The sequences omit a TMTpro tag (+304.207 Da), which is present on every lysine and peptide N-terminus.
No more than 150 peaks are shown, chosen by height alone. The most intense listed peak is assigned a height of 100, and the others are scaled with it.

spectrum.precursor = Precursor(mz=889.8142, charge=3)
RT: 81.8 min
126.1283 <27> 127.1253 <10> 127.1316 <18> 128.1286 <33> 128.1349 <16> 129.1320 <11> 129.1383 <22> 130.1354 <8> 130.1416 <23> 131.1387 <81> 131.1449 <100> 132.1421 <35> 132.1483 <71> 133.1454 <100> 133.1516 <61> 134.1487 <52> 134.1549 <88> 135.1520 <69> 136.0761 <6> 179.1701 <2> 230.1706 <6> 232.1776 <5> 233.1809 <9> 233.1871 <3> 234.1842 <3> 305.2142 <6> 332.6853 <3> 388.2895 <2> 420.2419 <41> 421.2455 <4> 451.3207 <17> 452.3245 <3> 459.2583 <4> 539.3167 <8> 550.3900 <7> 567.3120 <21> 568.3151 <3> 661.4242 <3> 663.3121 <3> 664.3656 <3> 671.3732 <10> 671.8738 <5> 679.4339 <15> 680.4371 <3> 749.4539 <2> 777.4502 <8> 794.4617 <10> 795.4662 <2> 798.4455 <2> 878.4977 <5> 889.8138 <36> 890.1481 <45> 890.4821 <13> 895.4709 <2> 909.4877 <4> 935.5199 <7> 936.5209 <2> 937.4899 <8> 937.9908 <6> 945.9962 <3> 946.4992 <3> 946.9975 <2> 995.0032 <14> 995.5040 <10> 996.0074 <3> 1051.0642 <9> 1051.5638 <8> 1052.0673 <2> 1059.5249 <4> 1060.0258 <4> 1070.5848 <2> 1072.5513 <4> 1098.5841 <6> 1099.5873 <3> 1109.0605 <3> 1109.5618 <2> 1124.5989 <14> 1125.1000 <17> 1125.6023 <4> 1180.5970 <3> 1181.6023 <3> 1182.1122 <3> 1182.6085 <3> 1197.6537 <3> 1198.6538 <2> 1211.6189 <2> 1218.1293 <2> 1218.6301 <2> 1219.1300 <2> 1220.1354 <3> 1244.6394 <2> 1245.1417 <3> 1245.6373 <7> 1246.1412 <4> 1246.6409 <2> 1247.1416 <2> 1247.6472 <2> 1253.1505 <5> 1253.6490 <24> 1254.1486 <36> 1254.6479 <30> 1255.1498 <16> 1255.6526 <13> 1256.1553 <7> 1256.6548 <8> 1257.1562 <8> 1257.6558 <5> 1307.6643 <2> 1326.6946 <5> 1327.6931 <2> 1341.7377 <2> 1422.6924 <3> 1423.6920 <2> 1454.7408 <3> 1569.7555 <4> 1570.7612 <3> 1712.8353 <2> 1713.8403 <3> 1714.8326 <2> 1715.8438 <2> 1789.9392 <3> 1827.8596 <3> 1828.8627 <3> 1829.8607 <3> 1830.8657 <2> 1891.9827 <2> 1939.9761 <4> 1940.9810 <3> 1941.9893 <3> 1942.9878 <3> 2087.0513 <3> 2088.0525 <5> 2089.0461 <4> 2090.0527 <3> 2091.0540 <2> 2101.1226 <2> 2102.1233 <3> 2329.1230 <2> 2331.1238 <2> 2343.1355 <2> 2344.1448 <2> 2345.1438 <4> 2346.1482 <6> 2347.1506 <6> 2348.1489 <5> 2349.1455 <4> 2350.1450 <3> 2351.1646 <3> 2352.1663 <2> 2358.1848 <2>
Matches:
1. DFPLTGYVELRYDDEVK, 99%
Mods: only the fixed ones | Precursor mass error: +4.5 ppm | Matched intensity: 79% | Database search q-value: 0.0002 | Source protein: NADH dehydrogenase [ubiquinone] iron-sulfur protein 3, mitochondrial (Ndufs3, Q9DCT2) | Protein positions: 200-216 | Observed mass: 2666.421 Da | Residues the ladder does not order: L10-R11
Ion assignments: tag reporter = 126.13; tag reporter = 127.13; tag reporter = 127.13; tag reporter = 128.13; tag reporter = 128.13; tag reporter = 129.13; tag reporter = 129.14; tag reporter = 130.14; tag reporter = 130.14; tag reporter = 131.14; tag reporter = 131.14; tag reporter = 132.14; tag reporter = 132.15; tag reporter = 133.15; tag reporter = 133.15; tag reporter = 134.15; tag reporter = 134.15; tag reporter = 135.15; Y immonium = 136.08; tag ion = 305.21; b1 = 420.24; b1 isotope = 421.25; y1 = 451.32; y1 isotope = 452.32; int. FPLT = 459.26; a2 = 539.32; y2 = 550.39; b2 = 567.31; b2 isotope = 568.32; y3-H2O = 661.42; b3 = 664.37; y8++ = 671.37; y8++ isotope = 671.87; y3 = 679.43; y3 isotope = 680.44; a4 = 749.45; b4 = 777.45; y4 = 794.46; y4 isotope = 795.47; b11++ = 798.45; b5 = 878.50; parent+++ = 889.81; parent+++ isotope = 890.15; parent+++ 2nd isotope = 890.48; y12++ = 895.47; y5 = 909.49; b6 = 935.52; b6 isotope = 936.52; b13++ = 937.49; b13++ isotope = 937.99; y13++ = 946.00; y13++ isotope = 946.50; y13++ 2nd isotope = 947.00; b14++ = 995.00; b14++ isotope = 995.50; b14++ 2nd isotope = 996.01; y15++ = 1051.06; y15++ isotope = 1051.56; y15++ 2nd isotope = 1052.07; b15++ = 1059.52; b15++ isotope = 1060.03; a7 = 1070.58; y6 = 1072.55; b7 = 1098.58; b7 isotope = 1099.59; b16++ = 1109.06; b16++ isotope = 1109.56; y16++ = 1124.60; y16++ isotope = 1125.10; y16++ 2nd isotope = 1125.60; b8 = 1197.65; b8 isotope = 1198.65; y7-NH3 = 1211.62; b9 = 1326.69; b9 isotope = 1327.69; y8 = 1341.74; y12 = 1789.94; y15 = 2101.12; y15 isotope = 2102.12

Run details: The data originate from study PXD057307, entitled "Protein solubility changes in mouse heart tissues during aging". Sample from Mus musculus. Sample details: material: heart tissue; fraction: 40. Peptides were generated by digestion with trypsin. Spectra were recorded on Q Exactive HF using HCD fragmentation.